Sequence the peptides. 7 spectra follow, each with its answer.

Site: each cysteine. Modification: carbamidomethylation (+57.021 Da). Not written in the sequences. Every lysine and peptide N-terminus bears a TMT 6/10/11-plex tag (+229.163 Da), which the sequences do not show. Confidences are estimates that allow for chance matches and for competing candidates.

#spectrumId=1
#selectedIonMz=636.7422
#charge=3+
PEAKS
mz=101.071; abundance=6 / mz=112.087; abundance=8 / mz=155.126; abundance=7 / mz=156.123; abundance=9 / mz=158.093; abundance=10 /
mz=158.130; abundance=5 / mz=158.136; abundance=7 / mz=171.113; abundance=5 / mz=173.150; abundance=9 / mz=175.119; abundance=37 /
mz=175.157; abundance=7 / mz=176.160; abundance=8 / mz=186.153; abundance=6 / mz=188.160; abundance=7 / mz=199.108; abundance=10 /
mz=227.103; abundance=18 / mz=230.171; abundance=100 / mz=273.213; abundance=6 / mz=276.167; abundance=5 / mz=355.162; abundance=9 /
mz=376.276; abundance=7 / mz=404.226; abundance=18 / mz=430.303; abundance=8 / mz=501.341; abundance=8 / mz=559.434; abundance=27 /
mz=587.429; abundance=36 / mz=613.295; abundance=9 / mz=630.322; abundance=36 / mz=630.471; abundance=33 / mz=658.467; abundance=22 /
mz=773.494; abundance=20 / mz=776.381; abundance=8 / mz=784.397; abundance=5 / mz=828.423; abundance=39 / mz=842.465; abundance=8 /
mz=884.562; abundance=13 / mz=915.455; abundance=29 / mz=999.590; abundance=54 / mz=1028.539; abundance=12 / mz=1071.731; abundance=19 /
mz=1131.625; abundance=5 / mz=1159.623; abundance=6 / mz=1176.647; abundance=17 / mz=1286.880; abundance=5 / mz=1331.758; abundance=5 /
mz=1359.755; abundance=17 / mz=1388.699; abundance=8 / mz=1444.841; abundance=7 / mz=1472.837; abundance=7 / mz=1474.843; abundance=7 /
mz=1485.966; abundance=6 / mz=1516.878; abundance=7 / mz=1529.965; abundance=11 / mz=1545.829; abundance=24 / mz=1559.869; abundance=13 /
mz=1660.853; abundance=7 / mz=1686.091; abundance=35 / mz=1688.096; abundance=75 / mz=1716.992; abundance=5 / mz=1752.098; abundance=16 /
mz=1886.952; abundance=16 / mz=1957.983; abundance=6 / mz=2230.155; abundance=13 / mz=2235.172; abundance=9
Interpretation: KADALKAM(+15.99)K (0.90)
Fragment assignments: {"230.171": "intact tag", "587.429": "b1", "630.471": "a2", "559.434": "a1", "658.467": "b2", "773.494": "b3", "1071.731": "y6-64", "376.276": "y1"}

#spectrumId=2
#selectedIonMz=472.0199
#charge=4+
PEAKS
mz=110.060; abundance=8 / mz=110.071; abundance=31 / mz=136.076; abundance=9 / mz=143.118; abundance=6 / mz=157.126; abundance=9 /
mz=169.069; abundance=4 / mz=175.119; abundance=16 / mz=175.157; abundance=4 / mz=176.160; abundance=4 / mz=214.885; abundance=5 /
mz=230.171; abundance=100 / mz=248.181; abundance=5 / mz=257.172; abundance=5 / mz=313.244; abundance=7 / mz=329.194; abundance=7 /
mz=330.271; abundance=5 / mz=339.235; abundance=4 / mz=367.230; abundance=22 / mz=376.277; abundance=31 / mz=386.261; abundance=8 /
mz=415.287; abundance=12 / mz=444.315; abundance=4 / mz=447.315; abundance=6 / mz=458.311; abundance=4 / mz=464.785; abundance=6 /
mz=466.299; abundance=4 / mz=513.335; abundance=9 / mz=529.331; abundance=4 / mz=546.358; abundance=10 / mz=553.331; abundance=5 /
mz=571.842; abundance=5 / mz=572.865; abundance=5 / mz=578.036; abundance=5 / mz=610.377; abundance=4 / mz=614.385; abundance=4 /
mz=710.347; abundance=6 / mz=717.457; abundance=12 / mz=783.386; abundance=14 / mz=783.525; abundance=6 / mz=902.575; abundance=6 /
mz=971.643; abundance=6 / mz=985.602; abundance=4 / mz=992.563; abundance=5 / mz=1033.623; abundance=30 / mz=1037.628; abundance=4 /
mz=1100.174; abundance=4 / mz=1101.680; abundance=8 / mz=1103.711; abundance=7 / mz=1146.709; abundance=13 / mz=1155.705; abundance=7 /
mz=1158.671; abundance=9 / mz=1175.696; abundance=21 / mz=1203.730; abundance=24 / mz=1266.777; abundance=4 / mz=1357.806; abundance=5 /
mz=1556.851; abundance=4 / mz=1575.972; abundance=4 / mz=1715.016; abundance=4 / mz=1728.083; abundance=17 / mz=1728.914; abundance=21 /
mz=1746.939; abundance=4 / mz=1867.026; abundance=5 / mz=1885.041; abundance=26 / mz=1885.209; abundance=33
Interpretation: HVSDDMKTHK (0.99)
Fragment assignments: {"230.171": "intact tag", "110.071": "imm H", "376.277": "y1", "367.230": "b1", "783.386": "b5", "513.335": "y2", "971.643": "y4", "257.172": "y2^2+", "553.331": "b3", "466.299": "b2", "339.235": "a1", "614.385": "y3"}

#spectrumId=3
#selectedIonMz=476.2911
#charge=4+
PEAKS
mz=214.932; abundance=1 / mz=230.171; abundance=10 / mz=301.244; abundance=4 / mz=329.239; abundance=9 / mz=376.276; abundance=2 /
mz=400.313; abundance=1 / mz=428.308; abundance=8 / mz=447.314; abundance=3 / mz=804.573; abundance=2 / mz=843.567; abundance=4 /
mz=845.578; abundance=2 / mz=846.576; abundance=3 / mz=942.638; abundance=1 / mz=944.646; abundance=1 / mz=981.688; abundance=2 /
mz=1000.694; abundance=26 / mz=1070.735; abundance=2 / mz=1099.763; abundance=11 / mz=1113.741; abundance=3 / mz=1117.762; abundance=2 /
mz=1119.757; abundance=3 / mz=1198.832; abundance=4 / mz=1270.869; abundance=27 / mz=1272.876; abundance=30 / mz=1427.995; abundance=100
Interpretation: NQSPM(+15.99)VPAKVK (0.90)
Fragment assignments: {"1000.694": "y5", "1099.763": "y6", "230.171": "intact tag", "376.276": "y1"}

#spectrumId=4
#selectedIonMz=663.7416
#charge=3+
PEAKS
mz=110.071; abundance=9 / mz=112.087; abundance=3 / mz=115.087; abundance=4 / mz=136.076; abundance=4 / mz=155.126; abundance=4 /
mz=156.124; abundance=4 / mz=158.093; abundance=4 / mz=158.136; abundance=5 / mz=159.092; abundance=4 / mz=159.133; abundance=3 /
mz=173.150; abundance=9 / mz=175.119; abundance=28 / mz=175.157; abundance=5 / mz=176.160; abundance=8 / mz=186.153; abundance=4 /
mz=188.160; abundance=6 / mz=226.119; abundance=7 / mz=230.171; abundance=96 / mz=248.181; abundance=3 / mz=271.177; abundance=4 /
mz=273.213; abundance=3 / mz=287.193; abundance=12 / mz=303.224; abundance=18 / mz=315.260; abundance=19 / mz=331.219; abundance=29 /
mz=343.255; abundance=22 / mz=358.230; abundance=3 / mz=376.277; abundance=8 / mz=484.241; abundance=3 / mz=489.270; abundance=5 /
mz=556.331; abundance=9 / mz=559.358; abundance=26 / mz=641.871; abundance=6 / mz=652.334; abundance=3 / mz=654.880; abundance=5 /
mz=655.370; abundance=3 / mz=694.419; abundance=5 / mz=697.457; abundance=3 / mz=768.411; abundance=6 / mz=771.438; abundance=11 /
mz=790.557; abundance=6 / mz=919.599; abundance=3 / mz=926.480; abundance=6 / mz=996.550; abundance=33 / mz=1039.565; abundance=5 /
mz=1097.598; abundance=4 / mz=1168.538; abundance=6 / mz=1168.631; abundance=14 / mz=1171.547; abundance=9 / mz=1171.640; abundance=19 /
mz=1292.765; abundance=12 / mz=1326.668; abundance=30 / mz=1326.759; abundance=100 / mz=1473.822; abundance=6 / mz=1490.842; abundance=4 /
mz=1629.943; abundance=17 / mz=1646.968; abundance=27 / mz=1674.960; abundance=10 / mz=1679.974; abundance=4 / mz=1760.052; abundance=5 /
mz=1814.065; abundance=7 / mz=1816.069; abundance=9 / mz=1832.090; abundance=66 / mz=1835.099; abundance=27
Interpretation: IPTRPFEEGKK (0.90)
Fragment assignments: {"230.171": "intact tag", "1646.968": "y10", "343.255": "b1", "315.260": "a1", "1629.943": "y10-17", "1292.765": "y7", "376.277": "y1", "790.557": "y3", "919.599": "y4", "697.457": "b4", "112.087": "imm R-17"}

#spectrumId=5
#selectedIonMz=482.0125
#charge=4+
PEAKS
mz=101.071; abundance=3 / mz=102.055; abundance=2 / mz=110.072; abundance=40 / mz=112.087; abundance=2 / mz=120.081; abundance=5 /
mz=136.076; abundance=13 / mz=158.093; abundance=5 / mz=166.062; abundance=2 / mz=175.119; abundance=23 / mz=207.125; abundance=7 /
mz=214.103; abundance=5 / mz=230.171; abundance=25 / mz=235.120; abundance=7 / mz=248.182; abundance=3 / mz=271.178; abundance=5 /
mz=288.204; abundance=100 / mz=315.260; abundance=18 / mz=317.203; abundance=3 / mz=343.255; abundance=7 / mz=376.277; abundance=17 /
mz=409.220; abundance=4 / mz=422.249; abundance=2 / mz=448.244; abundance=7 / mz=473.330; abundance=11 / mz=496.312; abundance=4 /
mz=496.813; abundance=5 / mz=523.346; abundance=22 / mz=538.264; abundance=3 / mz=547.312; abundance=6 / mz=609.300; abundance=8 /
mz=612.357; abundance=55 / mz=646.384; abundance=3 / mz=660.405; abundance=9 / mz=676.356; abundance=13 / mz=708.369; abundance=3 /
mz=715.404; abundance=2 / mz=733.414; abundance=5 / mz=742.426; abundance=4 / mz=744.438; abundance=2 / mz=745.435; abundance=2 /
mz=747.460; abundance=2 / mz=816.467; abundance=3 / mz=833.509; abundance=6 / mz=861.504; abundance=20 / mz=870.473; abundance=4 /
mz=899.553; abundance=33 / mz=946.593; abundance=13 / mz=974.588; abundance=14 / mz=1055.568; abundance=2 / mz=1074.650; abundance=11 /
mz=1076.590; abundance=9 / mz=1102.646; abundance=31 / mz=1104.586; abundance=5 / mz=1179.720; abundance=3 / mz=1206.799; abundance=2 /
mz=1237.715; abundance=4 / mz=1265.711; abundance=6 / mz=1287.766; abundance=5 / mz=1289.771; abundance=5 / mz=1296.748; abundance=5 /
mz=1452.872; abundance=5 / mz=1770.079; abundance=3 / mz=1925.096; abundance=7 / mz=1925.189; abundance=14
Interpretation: SMVVSHPHLVAEAYR (0.99)
Fragment assignments: {"110.072": "imm H", "230.171": "intact tag", "175.119": "y1", "136.076": "imm Y", "1076.590": "a8", "609.300": "y5", "448.244": "b2", "547.312": "b3", "733.414": "b5", "1104.586": "b8", "158.093": "y1-17", "870.473": "b6", "409.220": "y3", "646.384": "b4", "317.203": "b1", "538.264": "y4", "708.369": "y6", "715.404": "b5-18", "1055.568": "y9", "112.087": "imm R-17", "102.055": "imm E"}

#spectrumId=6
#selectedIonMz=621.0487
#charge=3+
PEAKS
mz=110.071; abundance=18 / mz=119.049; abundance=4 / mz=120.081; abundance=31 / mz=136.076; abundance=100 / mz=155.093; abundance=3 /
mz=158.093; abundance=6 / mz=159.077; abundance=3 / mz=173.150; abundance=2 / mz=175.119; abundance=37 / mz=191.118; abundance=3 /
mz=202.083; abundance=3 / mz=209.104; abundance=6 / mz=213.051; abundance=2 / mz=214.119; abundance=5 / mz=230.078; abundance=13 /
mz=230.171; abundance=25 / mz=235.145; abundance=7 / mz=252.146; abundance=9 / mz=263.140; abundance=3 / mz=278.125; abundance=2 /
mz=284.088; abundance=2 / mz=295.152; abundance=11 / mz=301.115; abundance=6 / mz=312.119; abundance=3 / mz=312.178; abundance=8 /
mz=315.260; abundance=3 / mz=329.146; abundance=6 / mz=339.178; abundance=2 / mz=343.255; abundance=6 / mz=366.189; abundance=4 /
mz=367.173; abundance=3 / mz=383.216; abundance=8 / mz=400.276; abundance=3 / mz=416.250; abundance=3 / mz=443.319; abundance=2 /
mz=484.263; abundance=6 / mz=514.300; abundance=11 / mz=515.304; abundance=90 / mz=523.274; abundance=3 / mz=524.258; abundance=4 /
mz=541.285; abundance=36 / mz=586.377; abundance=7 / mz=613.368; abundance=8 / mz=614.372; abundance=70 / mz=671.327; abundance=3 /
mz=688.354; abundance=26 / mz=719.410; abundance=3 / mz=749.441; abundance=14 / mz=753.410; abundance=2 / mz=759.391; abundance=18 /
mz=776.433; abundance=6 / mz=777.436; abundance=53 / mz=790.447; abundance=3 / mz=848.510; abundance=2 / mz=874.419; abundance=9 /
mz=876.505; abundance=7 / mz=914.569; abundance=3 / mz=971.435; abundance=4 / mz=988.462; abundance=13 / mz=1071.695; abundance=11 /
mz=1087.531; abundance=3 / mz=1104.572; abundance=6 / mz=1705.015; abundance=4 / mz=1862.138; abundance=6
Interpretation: WFGVAPPKSGK (0.90)
Fragment assignments: {"120.081": "imm F", "230.171": "intact tag", "1071.695": "y6", "416.250": "b1", "719.410": "b4", "790.447": "b5"}

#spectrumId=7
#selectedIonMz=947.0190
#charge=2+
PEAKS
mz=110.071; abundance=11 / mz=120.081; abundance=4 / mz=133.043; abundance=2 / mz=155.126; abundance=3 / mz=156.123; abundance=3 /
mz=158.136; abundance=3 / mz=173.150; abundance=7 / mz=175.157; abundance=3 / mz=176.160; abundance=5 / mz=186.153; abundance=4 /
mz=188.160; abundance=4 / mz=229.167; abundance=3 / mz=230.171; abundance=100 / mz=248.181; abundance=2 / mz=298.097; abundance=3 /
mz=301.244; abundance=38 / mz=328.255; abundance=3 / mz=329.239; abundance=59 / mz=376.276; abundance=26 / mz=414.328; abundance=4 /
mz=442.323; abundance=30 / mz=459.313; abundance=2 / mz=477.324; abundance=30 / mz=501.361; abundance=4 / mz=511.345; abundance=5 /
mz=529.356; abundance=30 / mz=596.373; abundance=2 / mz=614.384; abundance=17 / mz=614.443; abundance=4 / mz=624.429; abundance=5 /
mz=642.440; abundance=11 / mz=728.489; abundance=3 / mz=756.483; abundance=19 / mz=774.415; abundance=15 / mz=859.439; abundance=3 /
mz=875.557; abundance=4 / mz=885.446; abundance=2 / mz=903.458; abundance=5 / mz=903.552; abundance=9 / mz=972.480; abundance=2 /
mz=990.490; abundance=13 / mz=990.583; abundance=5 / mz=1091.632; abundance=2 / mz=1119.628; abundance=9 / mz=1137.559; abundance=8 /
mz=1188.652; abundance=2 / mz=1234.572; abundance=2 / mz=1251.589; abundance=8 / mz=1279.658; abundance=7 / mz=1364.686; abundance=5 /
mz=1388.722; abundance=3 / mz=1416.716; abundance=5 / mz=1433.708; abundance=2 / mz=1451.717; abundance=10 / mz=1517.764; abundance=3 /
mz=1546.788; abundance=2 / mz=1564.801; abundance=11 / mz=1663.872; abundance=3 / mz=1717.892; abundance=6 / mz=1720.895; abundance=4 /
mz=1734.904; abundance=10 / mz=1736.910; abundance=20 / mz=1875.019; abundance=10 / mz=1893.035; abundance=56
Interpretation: VLSLNFSECHTK (0.99)
Fragment assignments: {"230.171": "intact tag", "329.239": "b1", "1893.035": "precursor", "301.244": "a1", "442.323": "b2", "529.356": "b3", "477.324": "y2", "376.276": "y1", "756.483": "b5", "614.384": "y3", "774.415": "y4", "990.490": "y6", "110.071": "imm H", "642.440": "b4", "1564.801": "y11", "1451.717": "y10", "1119.628": "b8", "903.552": "b6", "1137.559": "y7", "1279.658": "b9", "990.583": "b7", "511.345": "b3-18", "903.458": "y5", "1364.686": "y9", "1416.716": "b10", "624.429": "b4-18", "614.443": "a4", "414.328": "a2", "120.081": "imm F", "501.361": "a3", "875.557": "a6", "728.489": "a5", "1517.764": "b11", "1388.722": "a10", "298.097": "int(CH)", "1433.708": "y10-18", "459.313": "y2-18", "596.373": "y3-18", "133.043": "imm C(cam)", "1546.788": "y11-18", "1091.632": "a8", "1234.572": "y8-17", "885.446": "y5-18", "972.480": "y6-18"}

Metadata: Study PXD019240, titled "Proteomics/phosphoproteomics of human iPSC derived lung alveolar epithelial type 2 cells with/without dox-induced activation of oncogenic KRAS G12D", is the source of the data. Sample origin: Homo sapiens. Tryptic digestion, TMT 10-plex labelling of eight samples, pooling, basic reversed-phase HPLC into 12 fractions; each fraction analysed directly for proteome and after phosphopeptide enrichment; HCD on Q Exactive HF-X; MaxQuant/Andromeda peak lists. Digest: trypsin. The instrument used was Q Exactive HF-X. Peaks come from MaxQuant's processed lists, in which most multiply charged fragments are given as 1+.